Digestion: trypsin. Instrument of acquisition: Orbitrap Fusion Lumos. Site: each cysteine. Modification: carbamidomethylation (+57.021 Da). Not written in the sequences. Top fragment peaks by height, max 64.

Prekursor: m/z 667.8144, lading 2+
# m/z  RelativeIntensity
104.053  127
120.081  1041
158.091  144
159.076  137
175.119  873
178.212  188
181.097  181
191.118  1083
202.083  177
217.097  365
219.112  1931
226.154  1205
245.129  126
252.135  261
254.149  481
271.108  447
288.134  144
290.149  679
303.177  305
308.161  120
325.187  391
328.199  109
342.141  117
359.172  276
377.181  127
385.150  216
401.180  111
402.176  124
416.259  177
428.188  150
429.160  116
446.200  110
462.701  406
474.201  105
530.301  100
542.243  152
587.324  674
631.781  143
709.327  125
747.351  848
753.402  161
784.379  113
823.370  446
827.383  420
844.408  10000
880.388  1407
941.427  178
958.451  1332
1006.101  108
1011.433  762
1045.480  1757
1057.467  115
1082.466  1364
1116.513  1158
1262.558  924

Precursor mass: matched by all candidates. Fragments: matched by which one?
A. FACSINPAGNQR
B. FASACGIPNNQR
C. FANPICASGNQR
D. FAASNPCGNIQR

D (FAASNPCGNIQR). Matched fragment ions of the b and y series: 4 for A, 6 for B, 4 for C and 13 for D.

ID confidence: very strong
Ion assignments: imm(F) at 120.081, y1-NH3 at 158.091, internal AS at 159.076, y1 at 175.119, a2 at 191.118, internal SN at 202.083, b2 at 219.112, b3 at 290.149, y2 at 303.177, b4-H2O at 359.172, b4 at 377.181, y3 at 416.259, b5-NH3 at 474.201, y4 at 530.301, y5 at 587.324, y6 at 747.351, y7-NH3 at 827.383, y7 at 844.408, y8-NH3 at 941.427, y8 at 958.451, y9 at 1045.480, y10 at 1116.513